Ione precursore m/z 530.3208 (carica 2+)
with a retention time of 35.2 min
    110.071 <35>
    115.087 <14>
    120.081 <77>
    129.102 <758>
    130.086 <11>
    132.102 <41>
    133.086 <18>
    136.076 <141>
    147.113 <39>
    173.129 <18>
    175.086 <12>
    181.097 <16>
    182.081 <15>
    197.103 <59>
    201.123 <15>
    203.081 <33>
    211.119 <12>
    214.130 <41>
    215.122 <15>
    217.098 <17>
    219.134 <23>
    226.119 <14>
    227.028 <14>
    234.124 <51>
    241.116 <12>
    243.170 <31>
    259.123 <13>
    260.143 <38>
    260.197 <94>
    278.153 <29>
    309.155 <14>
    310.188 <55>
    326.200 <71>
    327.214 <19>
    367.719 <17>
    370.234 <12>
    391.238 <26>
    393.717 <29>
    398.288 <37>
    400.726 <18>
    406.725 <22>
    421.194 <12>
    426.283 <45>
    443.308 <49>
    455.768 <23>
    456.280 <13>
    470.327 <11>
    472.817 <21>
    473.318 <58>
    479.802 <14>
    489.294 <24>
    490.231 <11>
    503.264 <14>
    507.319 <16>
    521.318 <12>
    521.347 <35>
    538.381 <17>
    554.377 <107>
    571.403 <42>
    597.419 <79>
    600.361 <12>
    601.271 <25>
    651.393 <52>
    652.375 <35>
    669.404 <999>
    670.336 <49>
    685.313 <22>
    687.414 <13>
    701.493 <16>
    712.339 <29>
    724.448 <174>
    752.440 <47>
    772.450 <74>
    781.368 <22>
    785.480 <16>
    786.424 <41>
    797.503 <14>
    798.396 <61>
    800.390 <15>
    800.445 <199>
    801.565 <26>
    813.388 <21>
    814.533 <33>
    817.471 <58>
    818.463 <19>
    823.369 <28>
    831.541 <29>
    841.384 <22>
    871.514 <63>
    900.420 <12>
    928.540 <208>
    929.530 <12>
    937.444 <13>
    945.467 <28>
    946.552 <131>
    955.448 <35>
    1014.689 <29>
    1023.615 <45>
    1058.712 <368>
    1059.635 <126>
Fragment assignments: y1 = 132.10, y2 = 260.20, y3 = 391.24, b2 = 214.13, b3 = 327.21, b4 = 426.28, b5 = 554.38, b6 = 669.40, b7 = 800.45, b7++ = 400.73, b8 = 928.54, y2-NH3 = 243.17, b2-NH3 = 197.10, b3-NH3 = 310.19, b6-H2O = 651.39, b6-NH3 = 652.38, b6-H2O++ = 326.20, b8-H2O++ = 455.77, a4 = 398.29, a7 = 772.45, precursor-H2O++ = 521.32, precursor = 1059.64, internal LVKD = 456.28, internal KDMK = 503.26
Putative peptide: GRLVKDMKI
ID confidence: 0.99
Modified residues: none; Formula: C46H86N14O12S; Explained intensity: 41%; Cleavages seen: 7 of 8; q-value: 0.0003; Protein match: Small ribosomal subunit protein uS5 (RPS2, P15880); Observed mass: 1058.627 Da; Residues the ladder does not order: G1-R2

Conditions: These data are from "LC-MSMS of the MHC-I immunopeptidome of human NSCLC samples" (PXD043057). Biological source: Homo sapiens. Experimental condition: material: lung tumor tissue; clinical group: non-small cell lung carcinoma; extract: MHC class I immunoprecipitation (W6/32), eluted peptides. Peptides analyzed as is, no protease digest. Mass spectrometer used: orbitrap.